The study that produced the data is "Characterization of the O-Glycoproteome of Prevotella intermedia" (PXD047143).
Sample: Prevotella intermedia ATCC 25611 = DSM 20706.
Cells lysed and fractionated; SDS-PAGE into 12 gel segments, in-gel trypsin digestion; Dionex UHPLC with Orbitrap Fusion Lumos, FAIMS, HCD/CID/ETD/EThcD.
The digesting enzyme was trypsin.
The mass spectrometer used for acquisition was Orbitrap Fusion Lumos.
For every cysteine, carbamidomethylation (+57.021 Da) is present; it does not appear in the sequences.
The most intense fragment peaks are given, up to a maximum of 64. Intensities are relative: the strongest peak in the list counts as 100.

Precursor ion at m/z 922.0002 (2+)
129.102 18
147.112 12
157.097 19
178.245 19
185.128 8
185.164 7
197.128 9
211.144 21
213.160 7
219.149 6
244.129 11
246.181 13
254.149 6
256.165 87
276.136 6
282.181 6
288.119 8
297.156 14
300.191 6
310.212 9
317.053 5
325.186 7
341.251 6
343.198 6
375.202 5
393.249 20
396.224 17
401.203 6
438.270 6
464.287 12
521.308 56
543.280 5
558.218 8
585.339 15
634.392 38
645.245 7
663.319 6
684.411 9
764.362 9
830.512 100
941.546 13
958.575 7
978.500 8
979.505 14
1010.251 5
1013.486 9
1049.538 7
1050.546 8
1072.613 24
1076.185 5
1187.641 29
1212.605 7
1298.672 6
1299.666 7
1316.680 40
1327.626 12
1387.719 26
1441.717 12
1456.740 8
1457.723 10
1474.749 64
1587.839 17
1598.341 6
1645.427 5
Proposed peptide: GVVISAEDNQPVIGAFVK
Estimated confidence: firm, 99%
Modified residues: none
Molecular formula: C83H135N21O26
Monoisotopic mass: 1841.9887 Da
Share of listed intensity explained: 74%
Cleavages seen: 15 of 17
Observed mass: 1841.986 Da
Cleavage: one end was not made by the enzyme
Residues whose order the peaks leave open: G1-V2, P11-V12
Fragment annotation: y8 at 830.512, b3 at 256.165, y14 at 1474.749, y5 at 521.308, y12 at 1316.680, y6 at 634.392, y11 at 1187.641, y13 at 1387.719, y10 at 1072.613, y3 at 393.249, b2 at 157.097, a2 at 129.102, y15 at 1587.839, PVIGAF internal at 585.339, y2 at 246.181, y9-NH3 at 941.546, y4 at 464.287, y1 at 147.112, y14-NH3 at 1457.723, PVI internal at 310.212, b10 at 1013.486, PV internal at 197.128, y14-H2O at 1456.740, SAE internal at 288.119, VI-CO internal at 185.164, QPV internal at 325.186, y9 at 958.575, VI internal at 213.160, y12-NH3 at 1299.666, GAF internal at 276.136, b5-H2O at 438.270, VIS internal at 300.191, ISAE internal at 401.203, VIS-H2O internal at 282.181, y12-H2O at 1298.672, GAFV internal at 375.202